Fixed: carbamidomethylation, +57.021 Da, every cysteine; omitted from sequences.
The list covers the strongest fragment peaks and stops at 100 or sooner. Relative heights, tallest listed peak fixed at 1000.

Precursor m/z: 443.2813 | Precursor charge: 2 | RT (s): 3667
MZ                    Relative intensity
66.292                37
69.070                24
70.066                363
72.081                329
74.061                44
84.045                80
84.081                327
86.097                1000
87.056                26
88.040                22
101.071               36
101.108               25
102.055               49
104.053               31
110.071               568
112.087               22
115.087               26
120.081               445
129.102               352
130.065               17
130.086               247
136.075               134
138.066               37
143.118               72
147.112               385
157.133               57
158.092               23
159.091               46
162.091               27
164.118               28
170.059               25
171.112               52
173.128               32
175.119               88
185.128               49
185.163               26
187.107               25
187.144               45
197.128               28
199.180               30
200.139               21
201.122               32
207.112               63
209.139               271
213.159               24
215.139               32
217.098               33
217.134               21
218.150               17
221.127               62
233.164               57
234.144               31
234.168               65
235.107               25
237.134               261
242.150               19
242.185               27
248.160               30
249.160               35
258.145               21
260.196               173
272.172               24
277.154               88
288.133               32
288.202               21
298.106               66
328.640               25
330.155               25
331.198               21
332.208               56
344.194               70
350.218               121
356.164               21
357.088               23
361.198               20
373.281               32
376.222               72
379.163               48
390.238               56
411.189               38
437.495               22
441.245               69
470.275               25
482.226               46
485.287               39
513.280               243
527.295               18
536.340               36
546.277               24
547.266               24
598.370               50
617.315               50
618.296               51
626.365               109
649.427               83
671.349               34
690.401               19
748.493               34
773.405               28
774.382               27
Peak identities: {"y1 +K": 147.112, "y2 +L": 260.196, "y3 +I": 373.281, "y4 +Y": 536.340, "y5 +I": 649.427, "y6 +V": 748.493, "b2 +HV": 237.134, "b3 +I": 350.218, "b4 +Y": 513.280, "b5 +I": 626.365, "y1-H2O": 129.102, "y1-NH3": 130.086, "y2-H2O": 242.185, "b3-H2O": 332.208, "a2": 209.139, "a4": 485.287, "a5": 598.370, "VI-CO internal": 185.163, "VI internal": 213.159, "IY-CO internal": 249.160, "IY internal": 277.154, "VIY internal": 376.222, "IYI internal": 390.238, "Imm-V": 72.081, "Imm-K-NH3": 84.081, "Imm-L/I": 86.097, "Imm-K": 101.108, "Imm-H": 110.071, "Imm-Y": 136.075}
Leading candidate: HVIYILK
Confidence: 0.99
Runners-up: none in contention
Chemical formula: C44H72N10O9
Theoretical neutral mass: 884.5484 Da
Protein match: Alpha-tubulin N-acetyltransferase 1 (Atat1, Q8K341)
Location: 75-81
Neutral mass: 884.548 Da

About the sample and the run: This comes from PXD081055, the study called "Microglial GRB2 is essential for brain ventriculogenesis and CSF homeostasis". The sample was prepared from Mus musculus. Conditions of this sample: material: whole brain; genotype: wild type (Grb2 fl/fl control). Peptides were produced with trypsin as the protease. Data were collected with HCD fragmentation on Q Exactive Plus.